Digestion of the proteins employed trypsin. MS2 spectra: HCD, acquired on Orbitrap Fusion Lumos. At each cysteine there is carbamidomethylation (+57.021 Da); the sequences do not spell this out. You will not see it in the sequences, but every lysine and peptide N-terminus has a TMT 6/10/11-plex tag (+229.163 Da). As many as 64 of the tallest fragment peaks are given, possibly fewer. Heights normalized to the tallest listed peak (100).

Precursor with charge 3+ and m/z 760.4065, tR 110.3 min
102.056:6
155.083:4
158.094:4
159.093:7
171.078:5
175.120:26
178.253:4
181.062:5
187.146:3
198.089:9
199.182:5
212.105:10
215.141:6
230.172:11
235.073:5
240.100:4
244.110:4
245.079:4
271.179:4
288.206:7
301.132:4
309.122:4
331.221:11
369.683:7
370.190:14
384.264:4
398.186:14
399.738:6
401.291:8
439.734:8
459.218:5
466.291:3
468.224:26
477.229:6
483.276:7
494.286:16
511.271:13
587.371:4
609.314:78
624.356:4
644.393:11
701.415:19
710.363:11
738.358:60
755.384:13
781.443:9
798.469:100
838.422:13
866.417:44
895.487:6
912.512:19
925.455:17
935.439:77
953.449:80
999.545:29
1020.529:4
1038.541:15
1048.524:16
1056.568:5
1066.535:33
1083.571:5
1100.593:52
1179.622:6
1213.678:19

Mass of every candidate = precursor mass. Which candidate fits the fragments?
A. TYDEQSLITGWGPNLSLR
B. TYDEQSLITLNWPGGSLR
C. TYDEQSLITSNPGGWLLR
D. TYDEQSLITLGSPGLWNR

C
The matched b and y ions number 13 for A, 13 for B, 20 for C and 12 for D.

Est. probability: 99%
Ion assignments:
175.12  y1
288.21  y2
401.29  y3
587.37  y4
644.39  y5
701.42  y6
798.47  y7
399.74  y7(2+)
912.51  y8
999.55  y9
1100.59  y10
1213.68  y11
331.22  b1
494.29  b2
609.31  b3
738.36  b4
866.42  b5
953.45  b6
1066.54  b7
1179.62  b8
158.09  y1-NH3
271.18  y2-NH3
384.26  y3-NH3
781.44  y7-NH3
895.49  y8-NH3
1083.57  y10-NH3
935.44  b6-H2O
1048.52  b7-H2O
466.29  a2
710.36  a4
838.42  a5
925.46  a6
1038.54  a7
155.08  int(PG)
187.15  int(IT-CO)
212.11  int(NP)
215.14  int(IT)
244.11  int(GW)
245.08  int(DE)
301.13  int(GGW)
398.19  int(PGGW)
511.27  int(PGGWL)
624.36  int(PGGWLL)
102.06  Imm-E
159.09  Imm-W
230.17  tag ion